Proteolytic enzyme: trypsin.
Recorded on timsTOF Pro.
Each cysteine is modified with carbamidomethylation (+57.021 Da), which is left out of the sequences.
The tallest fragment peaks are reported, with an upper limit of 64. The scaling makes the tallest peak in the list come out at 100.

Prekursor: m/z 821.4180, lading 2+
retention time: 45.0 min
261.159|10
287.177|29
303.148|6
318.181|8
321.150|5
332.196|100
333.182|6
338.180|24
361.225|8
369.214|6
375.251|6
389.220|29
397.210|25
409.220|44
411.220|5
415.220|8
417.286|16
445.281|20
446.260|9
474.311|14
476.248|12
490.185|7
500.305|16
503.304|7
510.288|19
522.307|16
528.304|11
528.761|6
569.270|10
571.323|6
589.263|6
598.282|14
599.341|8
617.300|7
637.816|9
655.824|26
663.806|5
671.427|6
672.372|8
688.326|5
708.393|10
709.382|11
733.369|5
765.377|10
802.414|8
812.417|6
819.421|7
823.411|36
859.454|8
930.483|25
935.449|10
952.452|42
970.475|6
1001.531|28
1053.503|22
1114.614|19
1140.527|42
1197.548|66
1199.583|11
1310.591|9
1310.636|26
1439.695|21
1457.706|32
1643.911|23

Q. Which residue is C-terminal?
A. R, that is, arginine.

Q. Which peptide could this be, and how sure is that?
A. IAFLGSTEDWLAYR
Probability: 99%
Not ruled out: -

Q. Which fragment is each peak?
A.
b3+ 332.196
y10+ 1197.548
y3+ 409.220
y9+ 1140.527
y7+ 952.452
y6+ 823.411
y12+ 1457.706
internal AFLG 389.220
y11+ 1310.636
y11++ 655.824
y2+ 338.180
y8+ 1053.503
y12-H2O+ 1439.695
b4+ 445.281
y4+ 522.307
a4+ 417.286
y5+ 708.393
internal FL 261.159
internal FLG 318.181
b7-H2O+ 672.372
b8+ 819.421
b6-H2O+ 571.323
prec-H2O++ 812.417
y2-NH3+ 321.150
Further peaks fit a co-eluting peptide: IAETIIAAANEVIEGK (2+, m/z 821.46): b4+ 415.220, y4+ 446.260, b5+ 528.304, y8+ 859.454, y9+ 930.483, y10+ 1001.531, y11+ 1114.614